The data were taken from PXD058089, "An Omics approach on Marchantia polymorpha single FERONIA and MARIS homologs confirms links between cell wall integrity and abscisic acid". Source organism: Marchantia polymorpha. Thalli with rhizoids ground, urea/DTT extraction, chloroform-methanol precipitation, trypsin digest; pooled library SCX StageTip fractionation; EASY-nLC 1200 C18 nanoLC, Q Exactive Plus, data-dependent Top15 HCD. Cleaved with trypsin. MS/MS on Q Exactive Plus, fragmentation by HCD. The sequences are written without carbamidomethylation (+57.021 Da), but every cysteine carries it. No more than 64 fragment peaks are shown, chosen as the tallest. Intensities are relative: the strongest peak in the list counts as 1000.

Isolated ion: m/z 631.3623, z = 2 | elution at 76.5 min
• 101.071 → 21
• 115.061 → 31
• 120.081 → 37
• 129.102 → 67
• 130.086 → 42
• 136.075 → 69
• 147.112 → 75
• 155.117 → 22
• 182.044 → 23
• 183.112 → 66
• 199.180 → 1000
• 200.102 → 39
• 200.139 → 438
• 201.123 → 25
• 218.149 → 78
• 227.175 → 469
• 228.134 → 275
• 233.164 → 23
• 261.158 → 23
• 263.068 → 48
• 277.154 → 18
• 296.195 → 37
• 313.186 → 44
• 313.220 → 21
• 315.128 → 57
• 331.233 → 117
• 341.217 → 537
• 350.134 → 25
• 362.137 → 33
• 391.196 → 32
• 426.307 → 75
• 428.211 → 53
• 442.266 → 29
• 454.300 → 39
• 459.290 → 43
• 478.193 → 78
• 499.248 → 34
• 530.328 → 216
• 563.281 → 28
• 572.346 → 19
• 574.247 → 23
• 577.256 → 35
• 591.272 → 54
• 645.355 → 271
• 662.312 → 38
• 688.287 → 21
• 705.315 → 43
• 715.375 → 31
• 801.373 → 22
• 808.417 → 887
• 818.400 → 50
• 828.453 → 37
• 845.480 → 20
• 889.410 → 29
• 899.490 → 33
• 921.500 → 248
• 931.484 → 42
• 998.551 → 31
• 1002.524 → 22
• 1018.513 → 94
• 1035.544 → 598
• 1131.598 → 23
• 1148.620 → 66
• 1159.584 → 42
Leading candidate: LLNIYDAQLAK
Confidence: 0.99
PTMs: none | Formula: C58H96N14O17 | Error: +1.8 ppm | Share of listed intensity explained: 87% | Bond coverage: 10 of 10 | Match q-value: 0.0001 | Protein match: glutathione transferase (AXG93_2646s1110, A0A176W4T0) | Taxon: Marchantia polymorpha | Measured neutral mass: 1260.710 Da | Order taken from the database: none
Peak identities:
• 101.071 → 21 "immonium Q"
• 115.061 → 31 "n/a"
• 120.081 → 37 "n/a"
• 129.102 → 67 "y1-H2O"
• 130.086 → 42 "y1-NH3"
• 136.075 → 69 "immonium Y"
• 147.112 → 75 "y1"
• 155.117 → 22 "n/a"
• 182.044 → 23 "n/a"
• 183.112 → 66 "n/a"
• 199.180 → 1000 "a2"
• 200.102 → 39 "AQ internal"
• 200.139 → 438 "y2-H2O"
• 201.123 → 25 "y2-NH3"
• 218.149 → 78 "y2"
• 227.175 → 469 "b2"
• 228.134 → 275 "LN internal"
• 233.164 → 23 "n/a"
• 261.158 → 23 "n/a"
• 263.068 → 48 "n/a"
• 277.154 → 18 "IY internal"
• 296.195 → 37 "n/a"
• 313.186 → 44 "AQL internal"
• 313.220 → 21 "a3"
• 315.128 → 57 "DAQ internal"
• 331.233 → 117 "y3"
• 341.217 → 537 "b3"
• 350.134 → 25 "YDA internal"
• 362.137 → 33 "n/a"
• 391.196 → 32 "NIY internal"
• 426.307 → 75 "a4"
• 428.211 → 53 "DAQL internal"
• 442.266 → 29 "y4-NH3"
• 454.300 → 39 "b4"
• 459.290 → 43 "y4"
• 478.193 → 78 "YDAQ internal"
• 499.248 → 34 "n/a"
• 530.328 → 216 "y5"
• 563.281 → 28 "n/a"
• 572.346 → 19 "n/a"
• 574.247 → 23 "n/a"
• 577.256 → 35 "n/a"
• 591.272 → 54 "n/a"
• 645.355 → 271 "y6"
• 662.312 → 38 "n/a"
• 688.287 → 21 "n/a"
• 705.315 → 43 "n/a"
• 715.375 → 31 "n/a"
• 801.373 → 22 "n/a"
• 808.417 → 887 "y7"
• 818.400 → 50 "n/a"
• 828.453 → 37 "n/a"
• 845.480 → 20 "n/a"
• 889.410 → 29 "n/a"
• 899.490 → 33 "n/a"
• 921.500 → 248 "y8"
• 931.484 → 42 "b8"
• 998.551 → 31 "n/a"
• 1002.524 → 22 "n/a"
• 1018.513 → 94 "y9-NH3"
• 1035.544 → 598 "y9"
• 1131.598 → 23 "y10-NH3"
• 1148.620 → 66 "y10"
• 1159.584 → 42 "n/a"